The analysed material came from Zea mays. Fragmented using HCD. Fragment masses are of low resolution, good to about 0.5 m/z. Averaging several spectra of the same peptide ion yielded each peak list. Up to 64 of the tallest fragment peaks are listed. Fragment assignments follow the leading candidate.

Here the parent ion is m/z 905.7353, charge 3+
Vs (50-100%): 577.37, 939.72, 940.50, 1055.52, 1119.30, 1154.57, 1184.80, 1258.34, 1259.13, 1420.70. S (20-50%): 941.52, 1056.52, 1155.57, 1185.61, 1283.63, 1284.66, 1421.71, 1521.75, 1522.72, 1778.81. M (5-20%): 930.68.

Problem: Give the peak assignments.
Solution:
577.37  y5
940.50  y8
1055.52  y9
1154.57  y10
1283.63  y11
1420.70  y12
1521.75  y13
1778.81  y15
939.72  y16²⁺
1119.30  y19²⁺
1184.80  y20²⁺
1258.34  y21²⁺
930.68  y16-H2O²⁺ or b16-NH3²⁺
941.52  y8 iso1
1056.52  y9 iso1
1155.57  y10 iso1
1284.66  y11 iso1
1421.71  y12 iso1
1522.72  y13 iso1

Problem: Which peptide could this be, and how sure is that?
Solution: TVFMDMLVEQTHEVDTFDSEGER
ID confidence: 0.99